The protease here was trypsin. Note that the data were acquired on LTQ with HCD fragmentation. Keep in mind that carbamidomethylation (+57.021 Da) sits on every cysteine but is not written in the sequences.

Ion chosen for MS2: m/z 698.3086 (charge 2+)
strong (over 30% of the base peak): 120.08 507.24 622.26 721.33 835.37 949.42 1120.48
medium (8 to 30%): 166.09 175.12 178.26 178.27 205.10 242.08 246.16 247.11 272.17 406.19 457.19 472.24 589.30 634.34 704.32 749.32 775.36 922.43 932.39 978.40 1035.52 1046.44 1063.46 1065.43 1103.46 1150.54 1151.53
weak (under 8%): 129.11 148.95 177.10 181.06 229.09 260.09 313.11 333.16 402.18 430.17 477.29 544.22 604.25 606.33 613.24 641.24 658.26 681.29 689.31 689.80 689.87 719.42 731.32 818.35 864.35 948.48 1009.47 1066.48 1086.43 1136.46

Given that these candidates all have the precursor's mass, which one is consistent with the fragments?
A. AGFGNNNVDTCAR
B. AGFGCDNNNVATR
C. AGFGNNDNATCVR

AGFGNNNVDTCAR (A). Matched b and y ions per candidate: 11 for A, 4 for B and 6 for C.

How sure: confident
Matched peaks:
imm. F 120.08
y1 175.12
GF-CO internal 177.10
GF internal 205.10
NN internal 229.09
y2 246.16
b4 333.16
y3 406.19
b5-NH3 430.17
y4 507.24
b6-NH3 544.22
y5-H2O 604.25
y5 622.26
b7-NH3 658.26
parent-H2O(2+) 689.31
parent-NH3(2+) 689.80
y6 721.33
y7-NH3 818.35
y7 835.37
y8-NH3 932.39
y8 949.42
y9-NH3 1046.44
y9 1063.46
y10-NH3 1103.46
y10 1120.48